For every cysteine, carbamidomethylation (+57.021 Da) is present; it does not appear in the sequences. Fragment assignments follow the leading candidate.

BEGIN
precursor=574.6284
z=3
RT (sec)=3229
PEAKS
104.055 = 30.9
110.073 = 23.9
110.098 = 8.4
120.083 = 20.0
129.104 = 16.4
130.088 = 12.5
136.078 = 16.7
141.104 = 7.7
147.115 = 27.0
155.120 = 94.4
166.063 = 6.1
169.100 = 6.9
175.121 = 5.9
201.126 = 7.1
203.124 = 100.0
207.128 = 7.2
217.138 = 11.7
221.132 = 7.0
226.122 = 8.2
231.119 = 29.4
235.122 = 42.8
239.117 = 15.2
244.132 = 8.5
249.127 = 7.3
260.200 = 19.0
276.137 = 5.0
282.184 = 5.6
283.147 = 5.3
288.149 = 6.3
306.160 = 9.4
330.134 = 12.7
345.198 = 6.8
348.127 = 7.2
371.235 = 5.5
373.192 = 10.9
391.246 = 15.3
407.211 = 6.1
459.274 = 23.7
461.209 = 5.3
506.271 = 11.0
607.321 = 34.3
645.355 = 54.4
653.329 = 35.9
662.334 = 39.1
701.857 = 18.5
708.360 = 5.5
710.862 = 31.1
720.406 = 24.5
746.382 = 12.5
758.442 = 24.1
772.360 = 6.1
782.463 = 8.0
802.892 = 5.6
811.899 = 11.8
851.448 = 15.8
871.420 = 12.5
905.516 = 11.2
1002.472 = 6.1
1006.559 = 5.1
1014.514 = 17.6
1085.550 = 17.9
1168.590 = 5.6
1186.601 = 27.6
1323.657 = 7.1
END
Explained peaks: a2 (203.124), PH internal (235.122), y11++ (662.334), y11-H2O++ (653.329), y5 (607.321), y12++ (710.862), M immonium (104.055), b2 (231.119), y10 (1186.601), y1 (147.115), y6 (720.406), H immonium (110.073), y2 (260.200), y12-H2O++ (701.857), y9 (1085.550), y8 (1014.514), Y immonium (136.078), y1-H2O (129.104), y7 (851.448), y3 (391.246), HT internal (239.117), b8 (871.420), y1-NH3 (130.088), y13++ (746.382), y14++ (811.899), y4 (506.271), APH internal (306.160), AP-CO internal (141.104), TDM internal (348.127), PH-CO internal (207.128), y11 (1323.657), AP internal (169.100), b9 (1002.472), APHT internal (407.211), y10-H2O (1168.590), y14-H2O++ (802.892), b7 (708.360), MITD internal (461.209)
ID: VMAPHTAYMITDMLK
P(correct): 99%
PTMs: none | Share of listed intensity explained: 66% | Cleavages seen: 14 of 14 | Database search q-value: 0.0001 | Order not fixed by the main ion series: none
Looks chimeric with: AATFIWGAGVR/2 at m/z 574.82, with y1 (175.121), b3 (244.132), y5 (459.274), y6 (645.355), y7 (758.442), y8 (905.516), y9 (1006.559)

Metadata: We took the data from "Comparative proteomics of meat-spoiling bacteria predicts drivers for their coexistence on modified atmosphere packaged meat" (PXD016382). Experimental condition: material: bacterial cells; medium: meat simulation medium; time: exponential growth phase. The protein sample was treated with trypsin for digestion. Instrument = Q Exactive HF-X; fragmentation = HCD.